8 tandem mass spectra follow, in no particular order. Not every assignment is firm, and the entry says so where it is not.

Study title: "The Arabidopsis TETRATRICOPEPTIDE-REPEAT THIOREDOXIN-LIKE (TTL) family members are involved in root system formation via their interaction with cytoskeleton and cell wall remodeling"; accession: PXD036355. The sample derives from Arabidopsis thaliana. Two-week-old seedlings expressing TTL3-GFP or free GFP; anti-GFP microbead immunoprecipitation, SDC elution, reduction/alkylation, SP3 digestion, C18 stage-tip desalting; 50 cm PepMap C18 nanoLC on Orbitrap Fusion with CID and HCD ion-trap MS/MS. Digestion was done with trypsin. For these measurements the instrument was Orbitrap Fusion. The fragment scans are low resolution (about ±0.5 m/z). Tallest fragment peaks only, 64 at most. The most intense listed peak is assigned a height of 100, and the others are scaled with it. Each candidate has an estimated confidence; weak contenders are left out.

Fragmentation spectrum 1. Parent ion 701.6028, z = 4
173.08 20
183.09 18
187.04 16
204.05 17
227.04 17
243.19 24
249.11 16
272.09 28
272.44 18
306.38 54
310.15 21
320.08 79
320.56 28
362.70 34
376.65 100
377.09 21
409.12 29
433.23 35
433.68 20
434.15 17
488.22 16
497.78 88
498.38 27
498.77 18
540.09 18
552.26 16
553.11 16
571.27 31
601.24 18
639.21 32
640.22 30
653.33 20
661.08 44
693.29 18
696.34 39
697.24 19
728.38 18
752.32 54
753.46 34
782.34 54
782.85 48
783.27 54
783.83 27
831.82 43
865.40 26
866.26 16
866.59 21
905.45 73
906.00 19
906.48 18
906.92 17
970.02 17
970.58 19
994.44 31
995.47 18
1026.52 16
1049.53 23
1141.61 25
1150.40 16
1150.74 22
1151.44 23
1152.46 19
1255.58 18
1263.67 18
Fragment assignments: 310.15 y2 +YK; 552.26 y4 +EL; 1049.53 y8; 1150.40 y9 +T; 1263.67 y10 +I; 696.34 y12^2 +AG; 488.22 y13^3 +A; 782.34 y14^2 +T; 831.82 y15^2 +V; 905.45 y16^2 +F; 970.02 y17^2 +E; 1026.52 y18^2 +L; 272.09 b2 +RD; 409.12 b3 +H; 540.09 b4 +M; 639.21 b5 +V; 320.08 b5^2; 752.32 b6 +L; 376.65 b6^2; 865.40 b7 +L; 433.23 b7^2; 994.44 b8 +E; 497.78 b8^2; 1141.61 b9 +F; 571.27 b9^2; 753.46 b6 iso1; 866.26 b7 iso1; 995.47 b8 iso1
Ranking:
1. RDHMVLLEFVTAAGITH[Carbamidomethyl]GMDELYK (prob. 30%)
2. RDHMVLLEFVTAAGITHGM[Carbamidomethyl]DELYK (prob. 15%)
3. RDHMVLLEFVTAAGITHGMD[Carbamidomethyl]ELYK (prob. 15%)
4. RDHMVLLEFVTAAGITHGMDELYK[Carbamidomethyl] (prob. 10%)
5. other (prob. 30%)
Localization is not certain.

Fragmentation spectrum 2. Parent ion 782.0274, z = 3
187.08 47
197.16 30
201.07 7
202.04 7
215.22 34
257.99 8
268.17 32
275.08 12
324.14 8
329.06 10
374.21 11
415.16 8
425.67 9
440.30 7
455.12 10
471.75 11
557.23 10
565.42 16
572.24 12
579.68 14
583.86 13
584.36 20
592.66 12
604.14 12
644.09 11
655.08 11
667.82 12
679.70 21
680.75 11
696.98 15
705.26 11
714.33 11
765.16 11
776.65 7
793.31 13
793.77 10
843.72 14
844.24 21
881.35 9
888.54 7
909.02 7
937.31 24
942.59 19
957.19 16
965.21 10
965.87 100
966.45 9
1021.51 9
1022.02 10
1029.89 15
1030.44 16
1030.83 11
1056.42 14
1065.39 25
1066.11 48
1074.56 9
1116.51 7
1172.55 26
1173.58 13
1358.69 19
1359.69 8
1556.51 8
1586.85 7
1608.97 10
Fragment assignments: 374.21 y3 +VKK; 942.59 y8; 471.75 y8^2; 1172.55 y10 +DD; 1358.69 y11 +W; 679.70 y11^2; 793.31 y14^2 +GAV; 844.24 y15^2 +T; 937.31 y17^2 +GE; 965.87 y18^2 +G; 1030.44 y19^2 +E; 1065.39 y20^2 +A; 215.22 b2 +LT; 415.16 b4 +AE; 197.16 b2-H2O; 268.17 b3-H2O; 187.08 a2; 644.09 y18^3 or b13^2; 765.16 y13^2 or b16-H2O^2; 1173.58 y10 iso1; 1359.69 y11 iso1
Ranking:
1. LTAEGGETGAVWDDGSH[Carbamidomethyl]DDVKK (prob. 65%)
2. other (prob. 35%)

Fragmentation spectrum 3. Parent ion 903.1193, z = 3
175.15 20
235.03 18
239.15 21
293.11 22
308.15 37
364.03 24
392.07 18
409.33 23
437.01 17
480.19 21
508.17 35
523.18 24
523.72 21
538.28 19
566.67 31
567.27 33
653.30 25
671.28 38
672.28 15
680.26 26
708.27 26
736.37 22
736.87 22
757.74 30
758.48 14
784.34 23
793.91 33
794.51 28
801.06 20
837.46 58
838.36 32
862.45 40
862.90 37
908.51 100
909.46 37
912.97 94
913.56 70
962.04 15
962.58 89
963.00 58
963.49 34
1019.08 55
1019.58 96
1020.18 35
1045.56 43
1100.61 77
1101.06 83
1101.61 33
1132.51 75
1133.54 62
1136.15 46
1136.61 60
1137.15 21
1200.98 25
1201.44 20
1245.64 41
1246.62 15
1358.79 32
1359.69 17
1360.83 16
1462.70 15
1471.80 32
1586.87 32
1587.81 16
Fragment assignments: 175.15 y1 +R; 409.33 y3 +AY; 538.28 y4 +E; 708.27 y6 +AV; 837.46 y7 +E; 908.51 y8 +A; 1045.56 y9 +H; 523.18 y9^2; 1132.51 y10 +S; 1245.64 y11 +I; 1358.79 y12 +L; 1471.80 y13 +L; 736.37 y13^2; 1586.87 y14 +N[Deamidated]; 793.91 y14^2; 862.45 y15^2 +H; 912.97 y16^2 +T; 962.58 y17^2 +V; 1019.08 y18^2 +L; 1101.06 y19^2 +Y; 1136.15 y20^2 +A; 757.74 y20^3; 1200.98 y21^2 +E; 801.06 y21^3; 308.15 b3 +SGY; 508.17 b5 +EA; 671.28 b6 +Y; 784.34 b7 +L; 1462.70 b13; 653.30 b6-H2O; 480.19 a5; 672.28 b6 iso1; 838.36 y7 iso1; 909.46 y8 iso1; 1133.54 y10 iso1; 1246.62 y11 iso1; 1359.69 y12 iso1; 1587.81 y14 iso1
Ranking:
1. SGYEAYLVTHN[Deamidated]LLISHAEAVEAYR (prob. 95%)

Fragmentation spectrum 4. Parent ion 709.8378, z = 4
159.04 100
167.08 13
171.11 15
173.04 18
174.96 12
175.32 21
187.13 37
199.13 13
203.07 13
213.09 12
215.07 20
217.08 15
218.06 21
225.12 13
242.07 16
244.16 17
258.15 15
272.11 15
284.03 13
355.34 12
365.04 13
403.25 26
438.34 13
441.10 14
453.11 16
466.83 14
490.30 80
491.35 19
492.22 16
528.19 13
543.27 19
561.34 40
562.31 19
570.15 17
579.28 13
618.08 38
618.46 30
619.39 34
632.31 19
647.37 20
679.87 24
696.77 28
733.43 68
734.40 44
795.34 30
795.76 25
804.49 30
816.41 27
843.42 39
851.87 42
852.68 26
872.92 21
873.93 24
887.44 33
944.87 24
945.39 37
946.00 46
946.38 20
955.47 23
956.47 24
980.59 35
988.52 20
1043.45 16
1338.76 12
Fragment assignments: 403.25 y3 +IDR; 490.30 y4 +S; 561.34 y5 +A; 618.46 y6 +G; 733.43 y7 +D; 171.11 b2 +IG; 355.34 b4 +IA; 579.28 b6 +HS; 795.34 b14^2; 887.44 b16^2 +LA; 945.39 b17^2 +D; 988.52 b18^2 +S; 543.27 y5-H2O or y15^3; 851.87 b15^2 or y23^3; 159.04 immonium W; 491.35 y4 iso1; 562.31 y5 iso1
Ranking:
1. IGIAHSPAWFEAH[Carbamidomethyl]DLADSQDGASIDR (prob. 35%)
2. IGIAHSPAWFE[Carbamidomethyl]AHDLADSQDGASIDR (prob. 10%)
3. IGIAHSPAWFEAHD[Carbamidomethyl]LADSQDGASIDR (prob. 10%)
4. IGIAH[Carbamidomethyl]SPAWFEAHDLADSQDGASIDR (prob. 10%)
5. other (prob. 35%)
Localization is not certain.

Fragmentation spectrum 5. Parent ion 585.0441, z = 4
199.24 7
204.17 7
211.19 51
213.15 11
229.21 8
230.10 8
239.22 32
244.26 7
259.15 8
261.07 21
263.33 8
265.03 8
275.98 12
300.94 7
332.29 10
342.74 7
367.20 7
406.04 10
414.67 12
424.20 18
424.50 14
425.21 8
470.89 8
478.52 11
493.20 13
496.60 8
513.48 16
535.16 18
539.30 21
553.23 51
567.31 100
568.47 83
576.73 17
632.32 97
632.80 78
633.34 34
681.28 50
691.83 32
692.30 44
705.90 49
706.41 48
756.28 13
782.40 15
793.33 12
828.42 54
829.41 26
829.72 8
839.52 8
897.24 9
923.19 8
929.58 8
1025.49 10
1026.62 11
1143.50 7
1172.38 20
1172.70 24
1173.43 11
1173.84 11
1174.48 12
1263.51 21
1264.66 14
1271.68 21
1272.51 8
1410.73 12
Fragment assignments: 204.17 y2 +GK; 261.07 y3 +G; 424.20 y4 +Y; 553.23 y5 +E; 681.28 y6 +Q; 828.42 y7 +F; 414.67 y7^2; 239.22 b2 +[Delta:H(2)C(2)]-IV; 367.20 b3 +K; 539.30 b8^2; 1263.51 b10 +AD; 632.32 b10^2; 1410.73 b11 +F; 705.90 b11^2; 470.89 b11^3; 244.26 y3-NH3; 535.16 y5-H2O; 211.19 a2; 829.41 y7 iso1; 1264.66 b10 iso1
Ranking:
1. [Delta:H(2)C(2)]-IVKDFREYADFVFQEYGGK (prob. 80%)
2. other (prob. 20%)

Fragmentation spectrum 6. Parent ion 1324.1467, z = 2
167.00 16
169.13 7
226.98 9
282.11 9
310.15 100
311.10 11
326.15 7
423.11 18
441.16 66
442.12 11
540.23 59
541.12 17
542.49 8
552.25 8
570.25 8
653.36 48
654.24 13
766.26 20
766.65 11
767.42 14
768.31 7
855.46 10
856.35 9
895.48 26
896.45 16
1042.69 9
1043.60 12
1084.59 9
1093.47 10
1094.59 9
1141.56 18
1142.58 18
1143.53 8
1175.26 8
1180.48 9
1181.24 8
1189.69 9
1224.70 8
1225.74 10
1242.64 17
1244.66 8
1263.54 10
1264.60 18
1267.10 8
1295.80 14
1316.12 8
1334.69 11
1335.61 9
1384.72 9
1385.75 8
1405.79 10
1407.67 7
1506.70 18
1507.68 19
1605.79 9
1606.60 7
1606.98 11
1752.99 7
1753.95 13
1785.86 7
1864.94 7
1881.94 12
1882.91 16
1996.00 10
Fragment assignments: 552.25 y4; 855.46 y7 +GMD; 1093.47 y9 +TH; 1263.54 y11 +GI; 1334.69 y12 +A; 1405.79 y13 +A; 1506.70 y14 +T; 1605.79 y15 +V; 1752.99 y16 +F; 1881.94 y17 +E; 441.16 b3 +[Carbamidomethyl]-DHM; 540.23 b4 +V; 653.36 b5 +L; 766.26 b6 +L; 895.48 b7 +E; 1042.69 b8 +F; 1141.56 b9 +V; 1242.64 b10 +T; 1384.72 b12 +AA; 1864.94 y17-NH3; 423.11 b3-H2O; 1224.70 b10-H2O; 282.11 a2; 310.15 y2 or b2; 1316.12 p-NH3^2; 442.12 b3 iso1; 541.12 b4 iso1; 654.24 b5 iso1; 896.45 b7 iso1; 1335.61 y12 iso1; 1385.75 b12 iso1; 1507.68 y14 iso1; 1606.60 y15 iso1; 1882.91 y17 iso1
Ranking:
1. [Carbamidomethyl]-DHMVLLEFVTAAGITHGMDELYK (prob. 40%)
2. DH[Carbamidomethyl]MVLLEFVTAAGITHGMDELYK (prob. 20%)
3. DHM[Carbamidomethyl]VLLEFVTAAGITHGMDELYK (prob. 5%)
4. D[Carbamidomethyl]HMVLLEFVTAAGITHGMDELYK (prob. 5%)
5. other (prob. 30%)
Localization is not certain.

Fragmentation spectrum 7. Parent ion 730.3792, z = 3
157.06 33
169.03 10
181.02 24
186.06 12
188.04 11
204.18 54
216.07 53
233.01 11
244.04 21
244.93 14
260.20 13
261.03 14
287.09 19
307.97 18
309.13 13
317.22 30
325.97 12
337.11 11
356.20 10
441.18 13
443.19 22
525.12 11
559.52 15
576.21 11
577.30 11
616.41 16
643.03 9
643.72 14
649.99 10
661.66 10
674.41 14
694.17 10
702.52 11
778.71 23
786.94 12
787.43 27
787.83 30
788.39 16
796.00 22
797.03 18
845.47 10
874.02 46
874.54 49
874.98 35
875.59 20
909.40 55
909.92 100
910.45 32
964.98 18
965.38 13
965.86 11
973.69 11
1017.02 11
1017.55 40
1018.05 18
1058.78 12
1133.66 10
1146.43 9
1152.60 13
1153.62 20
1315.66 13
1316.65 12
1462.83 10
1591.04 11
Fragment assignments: 204.18 y1 +K[Carbamidomethyl]; 317.22 y2 +I; 559.52 y4 +EL; 674.41 y5 +D; 787.43 y6 +I; 1152.60 y9 +HDL; 1315.66 y10 +Y; 1462.83 y11 +F; 796.00 y12^2 +Q; 845.47 y13^2 +V; 874.02 y14^2 +G; 909.92 y15^2 +A; 973.69 y16^2 +Q; 1017.02 y17^2 +S; 157.06 b2 +GV; 244.04 b3 +S; 443.19 b5 +QA; 186.06 y1-H2O; 216.07 a3; 1316.65 y10 iso1
Ranking:
1. GVSQAGVQFYHDLIDELIK[Carbamidomethyl] (prob. 60%)
2. GVSQAGVQFYHDLIDE[Carbamidomethyl]LIK (prob. 10%)
3. other (prob. 30%)
Localization is not certain.

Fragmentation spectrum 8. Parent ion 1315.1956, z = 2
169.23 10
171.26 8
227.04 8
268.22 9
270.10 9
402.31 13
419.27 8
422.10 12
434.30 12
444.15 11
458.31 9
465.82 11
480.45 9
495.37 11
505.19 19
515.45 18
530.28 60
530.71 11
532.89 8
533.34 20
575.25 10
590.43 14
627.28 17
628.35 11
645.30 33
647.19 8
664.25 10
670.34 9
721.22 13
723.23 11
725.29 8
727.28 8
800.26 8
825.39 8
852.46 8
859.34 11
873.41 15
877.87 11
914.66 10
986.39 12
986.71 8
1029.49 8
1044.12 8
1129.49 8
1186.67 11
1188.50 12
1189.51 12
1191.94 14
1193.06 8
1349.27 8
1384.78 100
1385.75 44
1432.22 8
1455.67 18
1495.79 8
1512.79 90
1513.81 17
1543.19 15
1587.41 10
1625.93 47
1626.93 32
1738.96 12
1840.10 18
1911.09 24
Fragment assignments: 402.31 y3 +QVR; 530.28 y4 +Q; 645.30 y5 +N[Deamidated]; 1384.78 y12; 1455.67 y13 +A; 1512.79 y14 +G; 1625.93 y15 +L; 1738.96 y16 +L; 1840.10 y17 +T; 1911.09 y18 +A; 434.30 b5; 533.34 b6 +V; 627.28 y5-H2O; 1495.79 y14-NH3; 873.41 b10-H2O; 986.39 b11-H2O; 1385.75 y12 iso1; 1513.81 y14 iso1; 1626.93 y15 iso1
Ranking:
1. GASFAVADATLLGAPVESLTLN[Deamidated]QQVR (prob. 95%)